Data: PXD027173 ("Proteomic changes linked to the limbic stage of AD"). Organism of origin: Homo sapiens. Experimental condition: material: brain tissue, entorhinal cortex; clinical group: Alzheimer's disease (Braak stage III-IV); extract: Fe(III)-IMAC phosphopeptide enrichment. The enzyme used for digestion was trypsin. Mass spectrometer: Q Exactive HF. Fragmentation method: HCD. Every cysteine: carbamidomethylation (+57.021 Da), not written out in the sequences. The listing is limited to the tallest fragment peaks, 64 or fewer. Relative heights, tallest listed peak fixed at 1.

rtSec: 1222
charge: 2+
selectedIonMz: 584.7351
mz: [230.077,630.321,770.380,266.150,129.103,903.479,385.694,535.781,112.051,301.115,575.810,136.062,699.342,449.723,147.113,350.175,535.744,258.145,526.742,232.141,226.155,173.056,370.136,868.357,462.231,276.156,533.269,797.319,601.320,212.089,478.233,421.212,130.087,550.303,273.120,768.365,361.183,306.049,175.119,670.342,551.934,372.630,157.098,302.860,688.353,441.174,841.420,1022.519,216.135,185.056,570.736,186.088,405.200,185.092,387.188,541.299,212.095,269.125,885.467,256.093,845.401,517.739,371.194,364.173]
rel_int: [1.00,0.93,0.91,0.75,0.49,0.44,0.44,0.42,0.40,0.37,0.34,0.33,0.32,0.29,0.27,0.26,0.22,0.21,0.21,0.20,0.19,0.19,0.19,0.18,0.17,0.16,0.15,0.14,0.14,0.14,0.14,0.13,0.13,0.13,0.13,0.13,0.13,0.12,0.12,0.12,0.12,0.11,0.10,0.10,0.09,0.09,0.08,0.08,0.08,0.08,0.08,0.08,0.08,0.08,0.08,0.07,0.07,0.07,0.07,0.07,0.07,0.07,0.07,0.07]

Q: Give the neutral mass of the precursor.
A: The expression (m/z − 1.00728) × 2 evaluates to 1167.456 Da.

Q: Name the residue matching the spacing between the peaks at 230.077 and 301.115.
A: Peak-to-peak difference 71.038; matches alanine (A), residue mass 71.037.

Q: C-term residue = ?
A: The residue is arginine (R).

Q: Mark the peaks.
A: y1 = 175.119; y2 = 232.141; y3 = 361.183; y4 = 462.231; y5 = 533.269; y6 = 630.321; y7 = 797.319; y8 = 868.357; b2 = 173.056; b3 = 230.077; b4 = 301.115; y7-H3PO4 = 699.342; y7-H3PO4++ = 350.175; y8-H3PO4 = 770.380; y8-H3PO4++ = 385.694; y9-H3PO4 = 841.420; y9-H3PO4++ = 421.212; y10-H3PO4++ = 449.723; y11-H3PO4++ = 478.233; b6-H3PO4 = 441.174; a4 = 273.120; precursor-H3PO4++ = 535.744; internal GGA = 186.088

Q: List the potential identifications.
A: DGGAAS(ph)PATEGR (99%)

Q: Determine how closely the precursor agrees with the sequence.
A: The m/z calculates to 584.7351, so the error is -0.1 ppm.